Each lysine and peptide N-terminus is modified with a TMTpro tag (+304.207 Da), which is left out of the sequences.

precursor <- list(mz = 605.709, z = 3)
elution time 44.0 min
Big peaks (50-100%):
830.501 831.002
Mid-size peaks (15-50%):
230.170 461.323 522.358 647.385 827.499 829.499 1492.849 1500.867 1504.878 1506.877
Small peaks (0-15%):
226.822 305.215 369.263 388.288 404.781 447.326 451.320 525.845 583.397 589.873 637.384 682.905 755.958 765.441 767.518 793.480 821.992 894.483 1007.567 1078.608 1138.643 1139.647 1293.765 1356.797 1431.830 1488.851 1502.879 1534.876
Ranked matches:
1. KAIEQDAK (prob. 99%)
PTMs: only the fixed ones | Chemical formula: C62[13C]21H142N14[15N]6O23 | Calculated mass: 1814.1083 Da | Share of listed intensity explained: 28% | Cleavages seen: 7 of 7 | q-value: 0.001 | Observed mass: 1814.105 Da
Assigned peaks: 305.22 is tag ion, 369.26 is b1++, 404.78 is b2++, 451.32 is y1, 461.32 is b3++, 522.36 is y2, 525.85 is b4++, 589.87 is b5++, 637.38 is y3, 647.39 is b6++, 682.91 is b7++, 765.44 is y4, 894.48 is y5, 1007.57 is y6, 1078.61 is y7, 1293.77 is b6

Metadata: The protease used was trypsin. What were the spectra measured on? Orbitrap Fusion Lumos.